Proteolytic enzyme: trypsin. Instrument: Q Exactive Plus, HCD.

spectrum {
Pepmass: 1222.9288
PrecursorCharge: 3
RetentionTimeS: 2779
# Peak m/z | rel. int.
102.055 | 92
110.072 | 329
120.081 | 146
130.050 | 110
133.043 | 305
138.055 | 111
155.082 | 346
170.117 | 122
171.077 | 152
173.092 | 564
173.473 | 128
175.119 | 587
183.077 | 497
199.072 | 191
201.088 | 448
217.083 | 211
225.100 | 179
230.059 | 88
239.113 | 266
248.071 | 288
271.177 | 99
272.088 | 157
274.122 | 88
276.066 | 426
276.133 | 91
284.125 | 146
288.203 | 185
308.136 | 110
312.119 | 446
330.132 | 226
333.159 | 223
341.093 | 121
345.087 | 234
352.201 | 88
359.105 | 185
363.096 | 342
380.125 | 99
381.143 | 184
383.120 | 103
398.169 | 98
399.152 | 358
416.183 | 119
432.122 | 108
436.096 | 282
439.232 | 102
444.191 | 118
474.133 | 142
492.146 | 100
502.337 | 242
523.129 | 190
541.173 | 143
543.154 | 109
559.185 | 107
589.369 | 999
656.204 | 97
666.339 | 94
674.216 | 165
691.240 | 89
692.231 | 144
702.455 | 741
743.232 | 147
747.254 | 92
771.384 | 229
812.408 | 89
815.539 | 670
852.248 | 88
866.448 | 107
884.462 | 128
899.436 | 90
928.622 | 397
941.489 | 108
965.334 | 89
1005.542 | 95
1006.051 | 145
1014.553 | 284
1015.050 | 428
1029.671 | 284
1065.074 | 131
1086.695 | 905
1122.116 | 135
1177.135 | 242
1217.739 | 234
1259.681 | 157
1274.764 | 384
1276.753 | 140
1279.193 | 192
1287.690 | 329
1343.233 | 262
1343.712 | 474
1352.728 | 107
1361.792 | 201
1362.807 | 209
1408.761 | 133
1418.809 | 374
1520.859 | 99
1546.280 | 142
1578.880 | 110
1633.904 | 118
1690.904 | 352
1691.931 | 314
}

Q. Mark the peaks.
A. 102.055 a1; 110.072 imm. H; 120.081 imm. F; 133.043 imm. C(cam); 173.092 a2; 175.119 y1; 183.077 b2-H2O; 199.072 int. ES-H2O; 201.088 b2; 217.083 int. ES; 225.100 int. HS; 230.059 int. SC(+57.02)-H2O; 239.113 int. TH; 248.071 int. SC(+57.02); 271.177 y2-NH3; 274.122 int. C(+57.02)L; 276.066 int. C(+57.02)D; 276.133 int. FQ; 288.203 y2; 312.119 b3-H2O; 330.132 b3; 333.159 int. QGF; 345.087 int. SC(+57.02)D-H2O; 352.201 int. LTH; 363.096 int. SC(+57.02)D; 399.152 b4-H2O; 436.096 int. C(+57.02)DC(+57.02); 439.232 int. LTHS; 502.337 y3; 523.129 int. SC(+57.02)DC(+57.02); 559.185 b5-H2O; 589.369 y4; 674.216 b6-H2O; 692.231 b6; 702.455 y5; 815.539 y6; 852.248 b7; 928.622 y7; 965.334 b8; 1005.542 y20-H2O^2+; 1006.051 y20-NH3^2+; 1014.553 y20^2+; 1015.050 y20^2+ iso1; 1029.671 y8; 1065.074 y21^2+; 1086.695 y9; 1177.135 y23-NH3^2+; 1217.739 y10; 1274.764 y11; 1279.193 y25-NH3^2+; 1287.690 y25^2+; 1361.792 y12; 1418.809 y13; 1633.904 y16; 1690.904 y17

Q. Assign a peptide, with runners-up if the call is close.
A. EAESC(+57.02)DC(+57.02)LQGFQLTHSLGGGTGSGMGTLLISK(+86.04)IR
Confidence in the match: high

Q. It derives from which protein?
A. Tubulin beta-4A chain (Tubb4a, Q9D6F9), residues 123 to 156; it is shared, with other genes numbering 2.

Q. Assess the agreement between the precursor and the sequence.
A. Theoretical m/z 1222.9235; mass error +4.3 ppm.

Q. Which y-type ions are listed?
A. y1, y2, y3, y4, y5, y6, y7, y8, y9, y10, y11, y12, y13, y16, y17, y20, y21 and y25.